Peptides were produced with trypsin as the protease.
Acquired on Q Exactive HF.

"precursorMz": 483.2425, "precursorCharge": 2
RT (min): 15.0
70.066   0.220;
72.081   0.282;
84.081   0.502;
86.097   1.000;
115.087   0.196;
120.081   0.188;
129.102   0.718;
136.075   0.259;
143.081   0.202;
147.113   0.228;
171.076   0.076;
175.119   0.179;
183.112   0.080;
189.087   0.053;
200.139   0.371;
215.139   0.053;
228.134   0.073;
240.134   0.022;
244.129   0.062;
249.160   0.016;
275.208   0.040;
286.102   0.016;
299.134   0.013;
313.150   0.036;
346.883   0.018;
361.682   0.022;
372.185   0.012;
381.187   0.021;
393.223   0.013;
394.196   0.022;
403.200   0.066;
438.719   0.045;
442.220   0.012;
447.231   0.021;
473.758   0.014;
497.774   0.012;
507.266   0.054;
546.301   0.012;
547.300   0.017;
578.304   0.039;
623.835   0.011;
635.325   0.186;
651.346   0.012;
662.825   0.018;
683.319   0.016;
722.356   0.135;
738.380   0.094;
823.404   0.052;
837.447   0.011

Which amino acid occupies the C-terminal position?
That is arginine (R).

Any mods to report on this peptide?
None to report.

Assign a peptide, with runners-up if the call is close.
AATSGANFAR - 99%

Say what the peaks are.
115.087 (a2) | 120.081 (immonium F) | 143.081 (b2) | 175.119 (y1) | 244.129 (b3) | 313.150 (b4-H2O) | 361.682 (y7++) | 393.223 (y3) | 403.200 (y8-H2O++) | 438.719 (y9-H2O++) | 507.266 (y4) | 578.304 (y5) | 635.325 (y6) | 722.356 (y7) | 823.404 (y8)

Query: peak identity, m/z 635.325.
It is y6 at m/z 635.325: the last 6 residues (GANFAR), charge 1+.

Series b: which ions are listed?
b2 and b3.

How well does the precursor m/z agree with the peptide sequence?
Against the calculated m/z of 483.2436, the error is -2.3 ppm.

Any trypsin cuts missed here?
It has none.